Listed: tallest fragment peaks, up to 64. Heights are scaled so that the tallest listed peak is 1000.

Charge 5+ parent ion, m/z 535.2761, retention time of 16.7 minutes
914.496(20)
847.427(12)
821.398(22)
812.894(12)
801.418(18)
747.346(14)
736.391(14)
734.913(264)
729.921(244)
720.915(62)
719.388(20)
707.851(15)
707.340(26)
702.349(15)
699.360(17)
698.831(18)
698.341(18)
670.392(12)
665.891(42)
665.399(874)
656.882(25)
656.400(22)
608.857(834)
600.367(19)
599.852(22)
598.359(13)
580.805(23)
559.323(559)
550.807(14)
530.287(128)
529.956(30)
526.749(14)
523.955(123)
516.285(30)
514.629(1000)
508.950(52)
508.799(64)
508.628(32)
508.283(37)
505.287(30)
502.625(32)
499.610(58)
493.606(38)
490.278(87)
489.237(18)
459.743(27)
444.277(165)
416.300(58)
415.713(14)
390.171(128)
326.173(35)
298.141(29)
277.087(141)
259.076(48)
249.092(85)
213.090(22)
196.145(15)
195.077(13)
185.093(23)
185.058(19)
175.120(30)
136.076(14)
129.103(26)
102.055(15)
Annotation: 719.39 y7, 847.43 y8, 459.74 y9++, 516.29 y10++, 580.81 y11++, 530.29 y15+++, 707.34 b13++, 821.40 b15++, 129.10 y1-H2O, 702.35 y7-NH3, 415.71 y8-NH3++, 698.34 b13-H2O++, 698.83 b13-NH3++, 812.89 b15-NH3++, 102.06 Imm-E
Sequence: NGRTETDGRPELSVEIAQSGQSGRK, very likely
Formula: C107H182N38O42
Error: +6.3 ppm
Bonds covered: 7 of 24
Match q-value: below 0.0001
Protein's organism: Acididesulfobacillus acetoxydans

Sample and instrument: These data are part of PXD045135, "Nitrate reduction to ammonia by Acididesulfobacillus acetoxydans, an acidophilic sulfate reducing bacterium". Species of origin: Acididesulfobacillus acetoxydans. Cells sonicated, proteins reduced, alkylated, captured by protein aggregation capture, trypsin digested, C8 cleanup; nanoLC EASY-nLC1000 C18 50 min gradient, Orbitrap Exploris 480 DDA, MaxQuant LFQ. Sample details: strain: DSM 29876; material: cells; medium: anoxic basal medium with glycerol and yeast extract; time: mid-exponential phase; treatment: sulfate as electron acceptor (20 mM sulfate). Digestion was done with trypsin. Fragmentation by HCD; spectra measured on Orbitrap Exploris 480.